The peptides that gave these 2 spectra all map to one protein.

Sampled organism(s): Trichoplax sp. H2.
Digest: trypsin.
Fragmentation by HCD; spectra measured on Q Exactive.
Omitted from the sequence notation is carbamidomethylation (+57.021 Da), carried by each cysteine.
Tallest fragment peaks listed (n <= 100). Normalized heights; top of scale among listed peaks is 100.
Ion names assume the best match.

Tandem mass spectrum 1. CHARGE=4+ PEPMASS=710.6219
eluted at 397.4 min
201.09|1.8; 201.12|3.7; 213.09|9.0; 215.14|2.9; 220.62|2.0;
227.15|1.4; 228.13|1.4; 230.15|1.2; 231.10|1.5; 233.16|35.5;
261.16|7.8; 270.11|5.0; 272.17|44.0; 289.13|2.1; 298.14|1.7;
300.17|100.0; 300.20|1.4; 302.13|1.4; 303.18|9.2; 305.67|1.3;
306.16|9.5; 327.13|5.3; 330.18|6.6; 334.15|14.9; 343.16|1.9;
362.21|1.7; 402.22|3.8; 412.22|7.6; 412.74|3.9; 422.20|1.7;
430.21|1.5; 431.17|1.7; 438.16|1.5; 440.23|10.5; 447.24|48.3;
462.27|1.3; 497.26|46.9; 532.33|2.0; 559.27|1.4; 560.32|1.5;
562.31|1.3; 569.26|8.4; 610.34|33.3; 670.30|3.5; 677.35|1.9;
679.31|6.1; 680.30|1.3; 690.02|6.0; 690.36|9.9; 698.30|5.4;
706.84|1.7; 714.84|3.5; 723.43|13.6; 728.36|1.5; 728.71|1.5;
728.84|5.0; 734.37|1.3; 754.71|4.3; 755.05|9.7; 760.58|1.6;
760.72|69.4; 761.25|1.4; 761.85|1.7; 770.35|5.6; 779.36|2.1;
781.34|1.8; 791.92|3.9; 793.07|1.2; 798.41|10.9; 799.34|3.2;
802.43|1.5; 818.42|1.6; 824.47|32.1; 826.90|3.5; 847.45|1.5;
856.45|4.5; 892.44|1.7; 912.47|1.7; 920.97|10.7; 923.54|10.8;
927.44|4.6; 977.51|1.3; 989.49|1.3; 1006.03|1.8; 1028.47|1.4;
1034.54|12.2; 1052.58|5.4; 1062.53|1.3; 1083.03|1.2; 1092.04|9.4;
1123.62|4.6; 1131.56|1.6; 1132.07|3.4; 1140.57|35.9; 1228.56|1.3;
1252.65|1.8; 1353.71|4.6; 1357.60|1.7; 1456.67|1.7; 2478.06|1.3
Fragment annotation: y2 +QR = 303.18; y3 +H = 440.23; y3 2+ = 220.62; y4 +G = 497.26; y5 +L = 610.34; y5 2+ = 305.67; y6 +L = 723.43; y6 2+ = 362.21; y7 +T = 824.47; y7 2+ = 412.74; y8 +V = 923.54; y8 2+ = 462.27; y9 +E = 1052.58; y10 +A = 1123.62; y10 2+ = 562.31; y11 +E = 1252.65; y12 +T = 1353.71; y12 2+ = 677.35; y14 2+ +TK = 791.92; y15 2+ +E = 856.45; y16 2+ +E = 920.97; y17 2+ +L = 977.51; y18 2+ +G = 1006.03; y19 2+ +G = 1034.54; y19 3+ = 690.02; y20 2+ +D = 1092.04; y20 3+ = 728.36; y21 2+ +P = 1140.57; y21 3+ = 760.72; y22 3+ +I = 798.41; b2 +IW = 300.17; b3 +F = 447.24; b4 +I = 560.32; y16-NH3 2+ = 912.47; y20-H2O 2+ = 1083.03; y21-H2O 2+ = 1131.56; y21-NH3 2+ = 1132.07; a2 = 272.17; a4 = 532.33; internal EA = 201.09; internal VT = 201.12; internal PD = 213.09; internal TL = 215.14; internal GGL = 228.13; internal TK = 230.15; internal ET = 231.10; internal FI-CO = 233.16; internal FI = 261.16; internal PDG = 270.11; internal TEA = 302.13; internal WF-CO = 306.16; internal PDGG = 327.13; internal WF = 334.15; internal DGGL = 343.16; internal TEAE = 431.17; internal PDGGLE = 569.26; y19 3+ iso1 = 690.36
Ranking: {"IWFIPDGGLEETKTEAEVTLLGHQR": "99%"}

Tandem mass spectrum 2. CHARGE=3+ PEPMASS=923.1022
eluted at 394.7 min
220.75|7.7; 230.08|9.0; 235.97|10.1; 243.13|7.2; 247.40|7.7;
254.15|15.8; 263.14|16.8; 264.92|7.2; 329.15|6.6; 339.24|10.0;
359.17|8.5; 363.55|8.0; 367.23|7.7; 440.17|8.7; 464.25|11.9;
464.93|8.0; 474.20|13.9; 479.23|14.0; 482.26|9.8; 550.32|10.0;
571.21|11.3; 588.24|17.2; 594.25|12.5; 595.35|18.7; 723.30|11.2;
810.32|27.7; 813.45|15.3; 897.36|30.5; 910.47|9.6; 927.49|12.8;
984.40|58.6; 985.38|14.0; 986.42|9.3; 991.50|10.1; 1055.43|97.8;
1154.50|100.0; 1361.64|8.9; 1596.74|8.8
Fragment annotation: y4 = 479.23; y5 +D = 594.25; y6 +E = 723.30; y7 +S = 810.32; y8 +S = 897.36; y9 +S = 984.40; y10 +A = 1055.43; y11 +V = 1154.50; b3 +GPV = 254.15; b4 +L = 367.23; b5 +D = 482.26; b6 +I = 595.35; b8 +AF = 813.45; b9 +N = 927.49; b5-H2O = 464.25; b9-NH3 = 910.47; a4 = 339.24; internal ND = 230.08; internal DNV = 329.15; internal FNP = 359.17; internal PFND = 474.20; internal PFNDN = 588.24
Ranking: {"GPVLDIAFNPFNDNVVASSSEDCTAK": "99%"}

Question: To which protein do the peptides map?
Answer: Coronin (TRIADDRAFT_36434, B3S666, Trichoplax adhaerens).

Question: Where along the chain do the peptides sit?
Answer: GPVLDIAFNPFNDNVVASSSEDCTAK (82-107), IWFIPDGGLEETKTEAEVTLLGHQR (108-132).

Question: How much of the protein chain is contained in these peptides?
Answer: 51 of its 477 residues (11%).